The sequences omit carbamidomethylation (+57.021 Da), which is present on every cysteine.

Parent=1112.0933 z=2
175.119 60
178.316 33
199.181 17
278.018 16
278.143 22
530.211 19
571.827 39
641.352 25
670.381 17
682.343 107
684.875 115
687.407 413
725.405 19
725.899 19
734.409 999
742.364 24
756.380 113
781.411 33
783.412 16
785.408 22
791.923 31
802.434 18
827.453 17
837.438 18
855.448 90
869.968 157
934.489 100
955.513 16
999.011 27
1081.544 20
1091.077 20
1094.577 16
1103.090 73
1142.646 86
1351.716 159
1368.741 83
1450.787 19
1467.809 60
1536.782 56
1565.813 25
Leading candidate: LIEEGVDVPEGLAVDWIGRR - secure
Modifications: none | Monoisotopic mass: 2222.1695 Da | Matched intensity: 91% | Bond coverage: 10 of 19 | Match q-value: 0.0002 | Protein's organism: Homo sapiens | Neutral mass: 2222.172 Da
Explained peaks:
175.119 → y1
199.181 → a2
571.827 → y10(2+)
641.352 → b6
670.381 → y5-NH3
684.875 → y12(2+)
687.407 → y5
725.405 → y13-H2O(2+)
725.899 → y13-NH3(2+)
734.409 → y13(2+)
756.380 → b7
783.412 → y14-NH3(2+)
785.408 → y6-NH3
791.923 → y14(2+)
802.434 → y6
827.453 → a8
837.438 → b8-H2O
855.448 → b8
869.968 → y16(2+)
934.489 → y17(2+)
955.513 → y8-NH3
999.011 → y18(2+)
1081.544 → b10
1103.090 → precursor-H2O(2+)
1142.646 → y10
1351.716 → y12-NH3
1368.741 → y12
1450.787 → y13-NH3
1467.809 → y13
1536.782 → b15
1565.813 → y14-NH3

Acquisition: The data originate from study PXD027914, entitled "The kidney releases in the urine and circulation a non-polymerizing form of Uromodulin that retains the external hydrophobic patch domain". Species sampled: Homo sapiens. Recorded for this sample: method: Orbitrap Fusion Lumos, trypsin digest, EThcD. Proteins were cut into peptides with trypsin. MS/MS fragmentation: HCD.